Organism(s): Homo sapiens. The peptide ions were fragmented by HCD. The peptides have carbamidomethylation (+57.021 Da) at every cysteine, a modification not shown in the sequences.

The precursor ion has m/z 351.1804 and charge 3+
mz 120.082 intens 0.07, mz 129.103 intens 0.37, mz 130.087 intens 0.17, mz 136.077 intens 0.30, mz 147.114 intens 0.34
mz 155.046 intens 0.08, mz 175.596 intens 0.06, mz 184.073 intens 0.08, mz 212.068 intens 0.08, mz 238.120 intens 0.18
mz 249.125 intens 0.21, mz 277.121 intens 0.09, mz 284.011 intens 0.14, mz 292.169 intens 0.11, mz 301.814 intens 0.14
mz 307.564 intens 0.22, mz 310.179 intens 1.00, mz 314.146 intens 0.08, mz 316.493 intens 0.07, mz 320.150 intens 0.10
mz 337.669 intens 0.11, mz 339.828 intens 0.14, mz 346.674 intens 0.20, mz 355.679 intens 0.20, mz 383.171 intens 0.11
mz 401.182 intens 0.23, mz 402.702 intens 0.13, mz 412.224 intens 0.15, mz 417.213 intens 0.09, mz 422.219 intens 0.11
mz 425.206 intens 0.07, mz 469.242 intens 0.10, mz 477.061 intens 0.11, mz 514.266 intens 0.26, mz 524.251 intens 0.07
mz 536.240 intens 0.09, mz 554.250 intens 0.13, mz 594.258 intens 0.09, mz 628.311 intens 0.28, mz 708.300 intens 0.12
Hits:
  NNLREDYK 99%
Modifications: none
Error: +9.4 ppm
Matched intensity: 58%
Bond coverage: 7 of 7
Protein: Protein disulfide-isomerase A4 (PDIA4, P13667)
Organism: Homo sapiens
Neutral mass: 1050.519 Da
What each peak is:
y1	147.114
y2	310.179
y3	425.206
y4	554.250
y5++	355.679
y6++	412.224
y7++	469.242
y1-H2O	129.103
y1-NH3	130.087
y2-H2O	292.169
y4-H2O	536.240
y5-H2O++	346.674
b2-NH3	212.068
int. RED-H2O	383.171
int. RED	401.182
int. LRED	514.266
imm(Y)	136.077